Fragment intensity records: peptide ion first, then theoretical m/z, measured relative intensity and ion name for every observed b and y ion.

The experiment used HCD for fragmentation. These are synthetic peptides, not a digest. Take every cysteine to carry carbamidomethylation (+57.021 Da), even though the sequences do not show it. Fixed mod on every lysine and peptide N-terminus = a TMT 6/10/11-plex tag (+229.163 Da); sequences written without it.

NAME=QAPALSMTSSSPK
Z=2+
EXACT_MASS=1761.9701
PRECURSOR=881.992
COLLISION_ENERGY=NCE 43
                MZ Relative intensity         Annotation
           358.229              100.0                b1+
           376.276               28.0                y1+
           429.266               37.0                b2+
           473.328               59.0                y2+
           526.319                6.0                b3+
           560.361                9.0                y3+
           597.356               19.0                b4+
           647.393                6.0                y4+
           710.440               13.0                b5+
           734.425                7.0                y5+
           797.472                7.0                b6+
           835.472                8.0                y6+
           928.512                3.0                b7+
          1053.545                5.0                y8+
END

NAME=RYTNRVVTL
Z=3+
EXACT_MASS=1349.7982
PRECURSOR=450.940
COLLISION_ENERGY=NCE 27
                MZ Relative intensity         Annotation
           132.102               61.5                y1+
           193.639               17.9               b1++
           233.150              100.0                y2+
           382.716                7.7               b4++
           460.767               20.5               b5++
           559.835               20.5               b7++
           587.388                7.7                y5+
           610.359               23.1               b8++
           701.430                7.7                y6+
           802.478                7.7                y7+
END

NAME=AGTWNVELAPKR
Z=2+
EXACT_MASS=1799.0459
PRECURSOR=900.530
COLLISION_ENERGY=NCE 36
                MZ Relative intensity         Annotation
           175.119              100.0                y1+
           301.207               47.0                b1+
           358.229               36.0                b2+
           459.276               52.0                b3+
           629.430               54.0                y3+
           645.356               24.0                b4+
           700.467               39.0                y4+
           759.399               66.0                b5+
           858.467               34.0                b6+
           942.593               35.0                y6+
           987.510               56.0                b7+
          1041.662               27.0                y7+
          1100.594               38.0                b8+
          1155.705               45.0                y8+
          1171.631               48.0                b9+
          1341.784               27.0                y9+
          1499.853               24.0               y11+
          1625.942               23.0               b11+
END

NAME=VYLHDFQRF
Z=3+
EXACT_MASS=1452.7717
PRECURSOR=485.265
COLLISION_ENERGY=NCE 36
                MZ Relative intensity         Annotation
           166.086                2.0                y1+
           322.187                4.0                y2+
           329.239               42.0                b1+
           371.726                4.0               b4++
           425.204               12.0               y6++
           429.240               16.0               b5++
           450.246               22.0                y3+
           492.302              100.0                b2+
           502.774                1.0               b6++
           563.277                2.0               y8++
           566.803                2.0               b7++
           597.314               41.0                y4+
           605.386               69.0                b3+
           712.341               60.0                y5+
           849.400               17.0                y6+
           962.484                2.0                y7+
          1125.548                2.0                y8+
END

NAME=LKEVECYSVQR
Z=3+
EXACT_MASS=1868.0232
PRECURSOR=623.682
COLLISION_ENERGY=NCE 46
                MZ Relative intensity         Annotation
           175.119              100.0                y1+
           303.178               16.0                y2+
           343.254               33.0                b1+
           350.760               14.0               b2++
           402.246                9.0                y3+
           415.281               70.0               b3++
           464.815               35.0               b4++
           489.278               18.0                y4+
           529.337               76.0               b5++
           609.352               43.0               b6++
           652.341               15.0                y5+
           690.883                7.0               b7++
           700.512                5.0                b2+
           734.400                2.0               b8++
           763.895                5.0              y10++
           812.372               30.0                y6+
           829.555                9.0                b3+
           928.623                2.0                b4+
           941.415               14.0                y7+
          1040.483               18.0                y8+
          1057.666                9.0                b5+
          1169.526                9.0                y9+
          1217.696                3.0                b6+
END

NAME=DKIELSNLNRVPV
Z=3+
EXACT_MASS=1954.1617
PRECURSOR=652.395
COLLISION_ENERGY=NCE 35
                MZ Relative intensity         Annotation
           215.139              100.0                y2+
           345.197               26.2                b1+
           351.731               14.3               b2++
           408.273               22.6               b3++
           472.794               73.8               b4++
           529.337               28.6               b5++
           572.853               16.7               b6++
           584.352                6.0                y5+
           629.874               56.0               b7++
           686.416               25.0               b8++
           697.436                6.0                y6+
           743.438               28.6               b9++
           805.993               31.0              y12++
           811.478               11.9                y7+
           821.488               14.3              b10++
           871.022                7.1              b11++
           898.510               22.6                y8+
          1011.595               22.6                y9+
          1140.637               13.1               y10+
          1253.721                4.8               y11+
END

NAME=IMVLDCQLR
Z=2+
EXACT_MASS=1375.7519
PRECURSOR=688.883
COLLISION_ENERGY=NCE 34
                MZ Relative intensity         Annotation
           175.119               41.7                y1+
           343.254               58.3                b1+
           474.295               25.0                b2+
           573.363               33.3                b3+
           576.292              100.0                y4+
           686.447               25.0                b4+
           691.319                8.3                y5+
           801.474               58.3                b5+
           804.403               16.7                y6+
           903.472                8.3                y7+
          1034.512               33.3                y8+
          1089.563                8.3                b7+
END

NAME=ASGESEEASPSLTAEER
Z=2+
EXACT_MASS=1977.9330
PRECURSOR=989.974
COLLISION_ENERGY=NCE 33
                MZ Relative intensity         Annotation
           175.119                4.0                y1+
           301.207                4.0                b1+
           304.162                5.0                y2+
           388.239                2.0                b2+
           574.303                4.0                b4+
           605.289                1.0                y5+
           661.335                1.0                b5+
           790.378                3.0                b6+
           902.458                4.0                y8+
           919.421                4.0                b7+
           989.490               10.0                y9+
           990.458              100.0                b8+
          1060.527                4.0               y10+
          1077.490                6.0                b9+
          1189.570                2.0               y11+
          1318.612                1.0               y12+
          1405.644                3.0               y13+
          1591.708                1.0               y15+
          1675.786                1.0               b15+
          1678.740                3.0               y16+
          1804.829                1.0               b16+
END

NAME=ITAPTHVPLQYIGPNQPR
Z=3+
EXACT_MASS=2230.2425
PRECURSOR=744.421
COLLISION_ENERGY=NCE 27
                MZ Relative intensity         Annotation
           272.172                3.0                y2+
           343.254                1.0                b1+
           425.753              100.0               b6++
           475.287               52.0               b7++
           515.339                4.0                b3+
           523.813                2.0               b8++
           536.780                1.0               y9++
           580.355                5.0               b9++
           611.326                6.0                y5+
           641.849               19.0              y11++
           644.385                6.0              b10++
           668.347               17.0                y6+
           691.383                4.0              y12++
           713.440               13.0                b5+
           725.916                6.0              b11++
           781.432                6.0                y7+
           782.458                5.0              b12++
           810.969                2.0              b13++
           850.498                9.0                b6+
           944.495                6.0                y8+
           949.567               12.0                b7+
          1072.553                4.0                y9+
          1185.637                1.0               y10+
          1282.690               23.0               y11+
END

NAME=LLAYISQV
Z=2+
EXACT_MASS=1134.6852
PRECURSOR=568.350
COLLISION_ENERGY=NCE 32
                MZ Relative intensity         Annotation
           118.086                3.0                y1+
           246.145                6.0                y2+
           333.177                5.0                y3+
           343.254                5.0                b1+
           456.338                9.0                b2+
           527.375               40.0                b3+
           690.439              100.0                b4+
           803.523               34.0                b5+
           890.555               14.0                b6+
          1018.613                2.0                b7+
END

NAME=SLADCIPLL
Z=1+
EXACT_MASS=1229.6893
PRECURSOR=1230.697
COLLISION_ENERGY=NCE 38
                MZ Relative intensity         Annotation
           245.186                2.0                y2+
           317.202               23.0                b1+
           342.239                3.0                y3+
           430.286               23.0                b2+
           501.323               17.0                b3+
           615.353                2.0                y5+
           616.350              100.0                b4+
           730.380                2.0                y6+
           776.381               58.0                b5+
           889.465                7.0                b6+
           986.518                1.0                b7+
END

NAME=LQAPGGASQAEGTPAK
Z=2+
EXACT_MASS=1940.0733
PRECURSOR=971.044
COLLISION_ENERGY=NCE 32
                MZ Relative intensity         Annotation
           343.254               37.0                b1+
           376.276               29.6                y1+
           471.313               74.1                b2+
           542.350               92.6                b3+
           544.366              100.0                y3+
           645.413               11.1                y4+
           696.424                7.4                b5+
           700.373               22.2              y13++
           702.435               33.3                y5+
           735.891                3.7              y14++
           753.446                7.4                b6+
           824.483               11.1                b7+
           831.477               14.8                y6+
           902.514               14.8                y7+
           911.515                7.4                b8+
          1030.573                3.7                y8+
          1039.573                7.4                b9+
          1110.610                7.4               b10+
          1117.605               11.1                y9+
          1239.653               14.8               b11+
          1245.664                3.7               y11+
          1296.675                7.4               b12+
          1302.685                3.7               y12+
          1397.722               18.5               b13+
          1399.738               55.6               y13+
          1470.775               11.1               y14+
          1565.812                3.7               b15+
          1598.834                7.4               y15+
END